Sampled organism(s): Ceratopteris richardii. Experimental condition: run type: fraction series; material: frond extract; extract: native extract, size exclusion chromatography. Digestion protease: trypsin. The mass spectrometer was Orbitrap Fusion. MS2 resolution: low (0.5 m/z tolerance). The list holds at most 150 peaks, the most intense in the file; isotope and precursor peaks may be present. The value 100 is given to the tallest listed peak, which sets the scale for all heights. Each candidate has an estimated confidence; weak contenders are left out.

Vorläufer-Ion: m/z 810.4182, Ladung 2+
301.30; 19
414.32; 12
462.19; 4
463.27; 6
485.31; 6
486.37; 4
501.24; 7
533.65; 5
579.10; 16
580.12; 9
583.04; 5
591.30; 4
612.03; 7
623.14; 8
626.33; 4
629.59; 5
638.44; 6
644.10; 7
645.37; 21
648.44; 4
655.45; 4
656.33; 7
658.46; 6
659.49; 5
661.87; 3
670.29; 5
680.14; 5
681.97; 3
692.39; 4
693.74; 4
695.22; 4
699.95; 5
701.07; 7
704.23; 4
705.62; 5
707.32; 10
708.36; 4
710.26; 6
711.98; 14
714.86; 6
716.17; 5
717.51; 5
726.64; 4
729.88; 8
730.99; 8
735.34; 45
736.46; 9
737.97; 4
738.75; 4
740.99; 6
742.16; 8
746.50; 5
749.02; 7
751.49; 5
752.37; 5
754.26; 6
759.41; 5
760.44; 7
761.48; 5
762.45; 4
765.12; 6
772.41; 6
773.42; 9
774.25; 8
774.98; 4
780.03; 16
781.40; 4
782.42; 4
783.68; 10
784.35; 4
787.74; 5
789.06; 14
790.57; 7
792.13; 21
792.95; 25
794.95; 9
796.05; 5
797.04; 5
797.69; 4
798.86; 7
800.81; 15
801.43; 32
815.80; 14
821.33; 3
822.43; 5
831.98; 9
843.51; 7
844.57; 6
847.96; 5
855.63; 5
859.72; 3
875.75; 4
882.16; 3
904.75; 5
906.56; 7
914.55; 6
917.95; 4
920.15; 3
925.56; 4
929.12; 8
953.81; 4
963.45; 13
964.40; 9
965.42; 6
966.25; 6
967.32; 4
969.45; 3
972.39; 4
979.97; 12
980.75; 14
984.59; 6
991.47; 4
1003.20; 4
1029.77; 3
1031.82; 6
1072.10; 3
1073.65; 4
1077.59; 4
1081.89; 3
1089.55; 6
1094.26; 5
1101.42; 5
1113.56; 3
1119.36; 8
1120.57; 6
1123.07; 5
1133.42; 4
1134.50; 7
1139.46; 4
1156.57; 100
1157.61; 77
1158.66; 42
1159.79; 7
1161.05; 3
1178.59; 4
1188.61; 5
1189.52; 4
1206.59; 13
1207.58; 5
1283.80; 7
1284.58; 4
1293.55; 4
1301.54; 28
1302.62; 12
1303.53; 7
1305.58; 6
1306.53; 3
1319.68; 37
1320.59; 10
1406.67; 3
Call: GSLGFGEETLQSLPGK, secure
Chemical formula: C71H114N18O25
Precursor error: +1.0 ppm
Matched intensity: 16%
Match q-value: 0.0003
Protein match: acylaminoacyl-peptidase (KP509_16G074800, A0A8T2T3N7)
Protein positions: 617-632
Protein's organism: Ceratopteris richardii
Order taken from the database: G1-F5, G6-E8, T9-L10, Q11-S12, P14-K16
Assigned peaks: 301.30 -> y3 +PGK; 414.32 -> y4 +L; 843.51 -> y8; 1158.66 -> y11 +GEE; 462.19 -> b5; 991.47 -> b10; 1206.59 -> b12 +QS; 1319.68 -> b13 +L; 759.41 -> b8-H2O; 1188.61 -> b12-H2O; 801.43 -> parent-H2O++; 1159.79 -> y11 isotope; 1207.58 -> b12 isotope; 1320.59 -> b13 isotope